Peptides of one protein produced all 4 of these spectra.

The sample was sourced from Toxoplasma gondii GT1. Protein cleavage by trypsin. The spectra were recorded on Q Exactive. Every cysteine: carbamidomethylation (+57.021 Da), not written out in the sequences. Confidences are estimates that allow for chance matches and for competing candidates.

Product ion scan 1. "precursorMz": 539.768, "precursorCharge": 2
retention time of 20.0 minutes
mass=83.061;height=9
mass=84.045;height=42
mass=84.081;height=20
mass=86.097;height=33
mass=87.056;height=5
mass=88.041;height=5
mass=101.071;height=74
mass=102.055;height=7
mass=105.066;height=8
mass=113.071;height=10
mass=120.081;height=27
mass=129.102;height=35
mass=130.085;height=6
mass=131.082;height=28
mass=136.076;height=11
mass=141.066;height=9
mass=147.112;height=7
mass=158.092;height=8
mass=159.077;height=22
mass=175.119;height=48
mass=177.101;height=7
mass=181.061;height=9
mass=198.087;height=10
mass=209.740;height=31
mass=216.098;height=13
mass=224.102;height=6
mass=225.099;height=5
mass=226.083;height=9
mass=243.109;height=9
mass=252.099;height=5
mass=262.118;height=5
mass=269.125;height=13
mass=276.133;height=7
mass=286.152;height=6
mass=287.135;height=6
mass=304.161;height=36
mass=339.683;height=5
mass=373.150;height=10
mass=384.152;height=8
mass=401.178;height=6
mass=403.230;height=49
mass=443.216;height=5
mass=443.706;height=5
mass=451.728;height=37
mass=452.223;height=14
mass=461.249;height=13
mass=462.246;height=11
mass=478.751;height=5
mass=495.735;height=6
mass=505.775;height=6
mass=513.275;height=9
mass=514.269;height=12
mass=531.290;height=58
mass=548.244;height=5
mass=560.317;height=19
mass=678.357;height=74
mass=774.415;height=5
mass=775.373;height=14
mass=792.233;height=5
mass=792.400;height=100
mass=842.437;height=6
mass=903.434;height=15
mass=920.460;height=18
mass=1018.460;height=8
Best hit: ASQNFQVER
Match probability: 99%
Alternative assignments: n/a
Annotation:
m/z 792.400: y6+
m/z 101.071: immonium Q
m/z 678.357: y5+
m/z 531.290: y4+
m/z 403.230: y3+
m/z 175.119: y1+
m/z 84.045: immonium E-H2O
m/z 451.728: y7-H2O++
m/z 304.161: y2+
m/z 131.082: a2+
m/z 120.081: immonium F
m/z 159.077: b2+
m/z 920.460: y7+
m/z 903.434: y7-NH3+
m/z 775.373: b7+
m/z 452.223: y7-NH3++
m/z 269.125: b3-H2O+
m/z 216.098: SQ internal
m/z 198.087: SQ-H2O internal
m/z 141.066: b2-H2O+
m/z 243.109: QN internal
m/z 513.275: y4-H2O+
m/z 158.092: y1-NH3+
m/z 384.152: b4-NH3+
m/z 102.055: immonium E
m/z 276.133: FQ internal
m/z 286.152: y2-H2O+
m/z 287.135: b3+
m/z 401.178: b4+
m/z 495.735: y8-NH3++
m/z 262.118: NF internal
m/z 339.683: y5++
m/z 548.244: b5+
m/z 87.056: immonium N

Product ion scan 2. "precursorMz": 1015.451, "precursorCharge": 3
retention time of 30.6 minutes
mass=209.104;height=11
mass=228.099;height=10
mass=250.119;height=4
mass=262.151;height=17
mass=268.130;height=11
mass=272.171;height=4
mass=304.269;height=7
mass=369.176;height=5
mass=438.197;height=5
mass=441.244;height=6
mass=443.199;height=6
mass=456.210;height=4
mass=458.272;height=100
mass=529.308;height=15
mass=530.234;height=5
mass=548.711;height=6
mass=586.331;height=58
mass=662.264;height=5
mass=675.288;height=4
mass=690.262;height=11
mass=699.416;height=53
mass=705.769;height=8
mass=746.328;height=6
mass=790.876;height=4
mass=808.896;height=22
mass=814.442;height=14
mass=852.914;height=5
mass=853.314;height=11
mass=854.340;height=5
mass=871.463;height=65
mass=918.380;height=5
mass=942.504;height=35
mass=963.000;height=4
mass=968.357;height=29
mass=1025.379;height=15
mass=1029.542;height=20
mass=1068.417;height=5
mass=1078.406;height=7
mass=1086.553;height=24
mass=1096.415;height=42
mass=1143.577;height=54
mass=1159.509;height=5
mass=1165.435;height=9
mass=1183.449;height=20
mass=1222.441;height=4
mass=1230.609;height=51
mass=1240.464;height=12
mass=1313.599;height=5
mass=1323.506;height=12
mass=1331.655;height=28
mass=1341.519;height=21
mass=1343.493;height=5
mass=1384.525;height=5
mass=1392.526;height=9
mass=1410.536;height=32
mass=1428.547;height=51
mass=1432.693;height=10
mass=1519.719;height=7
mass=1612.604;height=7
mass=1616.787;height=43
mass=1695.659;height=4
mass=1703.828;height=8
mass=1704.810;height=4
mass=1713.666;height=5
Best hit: HASFSCYDGASGTSPSTTSGGSAGDLGAPVSR
Match probability: 99%
Alternative assignments: n/a
Annotation:
m/z 458.272: y4+
m/z 871.463: y9+
m/z 586.331: y6+
m/z 1143.577: y13+
m/z 699.416: y7+
m/z 1230.609: y14+
m/z 1428.547: b14+
m/z 1616.787: y18+
m/z 1096.415: b10+
m/z 942.504: y10+
m/z 1410.536: b14-H2O+
m/z 968.357: b8+
m/z 1331.655: y15+
m/z 1086.553: y12+
m/z 808.896: y18++
m/z 1341.519: b13+
m/z 1029.542: y11+
m/z 1183.449: b11+
m/z 262.151: y2+
m/z 529.308: y5+
m/z 1025.379: b9+
m/z 814.442: y8+
m/z 1323.506: b13-H2O+
m/z 1240.464: b12+
m/z 209.104: b2+
m/z 690.262: b6+
m/z 1432.693: y16+
m/z 1165.435: b11-H2O+
m/z 705.769: b14-H2O++
m/z 1703.828: y19+
m/z 1078.406: b10-H2O+
m/z 1519.719: y17+
m/z 441.244: y4-NH3+
m/z 443.199: b4+
m/z 548.711: b10++
m/z 1068.417: a10+
m/z 1713.666: b17+
m/z 530.234: b5+
m/z 662.264: b13-H2O++
m/z 1695.659: b17-H2O+

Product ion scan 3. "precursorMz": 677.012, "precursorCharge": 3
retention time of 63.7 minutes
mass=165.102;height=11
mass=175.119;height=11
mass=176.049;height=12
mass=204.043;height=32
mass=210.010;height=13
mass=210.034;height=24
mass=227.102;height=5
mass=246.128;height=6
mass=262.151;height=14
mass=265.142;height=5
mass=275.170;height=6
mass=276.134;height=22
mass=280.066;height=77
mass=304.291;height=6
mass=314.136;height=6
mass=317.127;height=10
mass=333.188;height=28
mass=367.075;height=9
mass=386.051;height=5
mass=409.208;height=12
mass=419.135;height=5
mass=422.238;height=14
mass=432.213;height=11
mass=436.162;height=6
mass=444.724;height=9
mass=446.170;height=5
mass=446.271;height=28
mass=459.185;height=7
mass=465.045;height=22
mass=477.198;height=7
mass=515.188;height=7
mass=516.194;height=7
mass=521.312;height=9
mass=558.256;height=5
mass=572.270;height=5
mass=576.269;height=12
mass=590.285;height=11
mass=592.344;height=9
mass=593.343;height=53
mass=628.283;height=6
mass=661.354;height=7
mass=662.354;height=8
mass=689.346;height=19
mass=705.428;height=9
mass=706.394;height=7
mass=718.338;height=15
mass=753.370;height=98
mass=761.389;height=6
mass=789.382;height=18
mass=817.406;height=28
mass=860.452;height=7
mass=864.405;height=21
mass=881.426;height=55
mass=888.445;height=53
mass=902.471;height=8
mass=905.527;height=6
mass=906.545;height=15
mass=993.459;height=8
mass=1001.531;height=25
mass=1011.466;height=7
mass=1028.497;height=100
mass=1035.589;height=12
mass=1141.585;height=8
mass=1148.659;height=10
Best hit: VPESYLQAIFQCFLASR
Match probability: 99%
Alternative assignments: n/a
Annotation:
m/z 1028.497: y8+
m/z 753.370: y6+
m/z 881.426: y7+
m/z 593.343: y5+
m/z 888.445: b8+
m/z 333.188: y3+
m/z 446.271: y4+
m/z 817.406: b7+
m/z 1001.531: b9+
m/z 276.134: FQ internal
m/z 864.405: y7-NH3+
m/z 689.346: b6+
m/z 718.338: PESYLQ internal
m/z 262.151: y2+
m/z 576.269: b5+
m/z 590.285: PESYL internal
m/z 432.213: y7-H2O++
m/z 175.119: y1+
m/z 1141.585: y9+
m/z 1011.466: y8-NH3+
m/z 477.198: PESY internal
m/z 661.354: a6+
m/z 860.452: a8+
m/z 314.136: PES internal
m/z 436.162: FQC internal
m/z 558.256: b5-H2O+
m/z 227.102: PE internal

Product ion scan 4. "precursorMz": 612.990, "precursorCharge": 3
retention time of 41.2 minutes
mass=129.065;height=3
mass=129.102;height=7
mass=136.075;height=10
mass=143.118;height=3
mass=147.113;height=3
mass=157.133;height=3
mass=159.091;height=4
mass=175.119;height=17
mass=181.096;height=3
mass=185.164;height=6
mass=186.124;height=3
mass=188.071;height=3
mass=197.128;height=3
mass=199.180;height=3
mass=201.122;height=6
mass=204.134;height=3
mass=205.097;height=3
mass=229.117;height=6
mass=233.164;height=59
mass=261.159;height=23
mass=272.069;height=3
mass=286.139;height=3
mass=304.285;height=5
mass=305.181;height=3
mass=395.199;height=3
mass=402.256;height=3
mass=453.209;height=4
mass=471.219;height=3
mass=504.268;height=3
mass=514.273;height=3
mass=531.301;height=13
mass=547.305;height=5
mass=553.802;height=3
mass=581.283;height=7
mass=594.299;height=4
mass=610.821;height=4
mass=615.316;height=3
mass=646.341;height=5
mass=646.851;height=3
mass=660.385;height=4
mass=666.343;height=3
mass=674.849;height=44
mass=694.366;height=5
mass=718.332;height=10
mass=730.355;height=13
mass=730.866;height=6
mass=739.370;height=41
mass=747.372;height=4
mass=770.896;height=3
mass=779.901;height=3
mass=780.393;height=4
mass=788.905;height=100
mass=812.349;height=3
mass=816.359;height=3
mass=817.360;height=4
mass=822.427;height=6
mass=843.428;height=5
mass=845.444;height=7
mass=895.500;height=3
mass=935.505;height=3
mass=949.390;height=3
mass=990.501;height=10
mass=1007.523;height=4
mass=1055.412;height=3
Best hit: FIVEGANVFITDEARR
Match probability: 99%
Alternative assignments: n/a
Annotation:
m/z 788.905: y14++
m/z 233.164: a2+
m/z 674.849: y12++
m/z 739.370: y13++
m/z 261.159: b2+
m/z 175.119: y1+
m/z 531.301: y4+
m/z 990.501: y8-NH3+
m/z 845.444: y15++
m/z 201.122: VE-CO internal
m/z 229.117: VE internal
m/z 646.341: y11++
m/z 843.428: y7-NH3+
m/z 1007.523: y8+
m/z 780.393: y14-NH3++
m/z 610.821: y10++
m/z 747.372: y6+
m/z 553.802: y9++
m/z 129.065: GA internal
m/z 286.139: VEG internal
m/z 666.343: y12-NH3++
m/z 779.901: y14-H2O++
m/z 504.268: y8++
m/z 514.273: y4-NH3+
m/z 402.256: y3+

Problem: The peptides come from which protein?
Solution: Glutamate/leucine/phenylalanine/valine dehydrogenase family protein (TGGT1_249390, S7W941).

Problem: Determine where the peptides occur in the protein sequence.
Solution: HASFSCYDGASGTSPSTTSGGSAGDLGAPVSR (124-155), ASQNFQVER (284-292), FIVEGANVFITDEARR (994-1009), VPESYLQAIFQCFLASR (1153-1169).

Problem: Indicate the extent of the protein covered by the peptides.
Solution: Coverage by residue: 74 of 1206 (6%).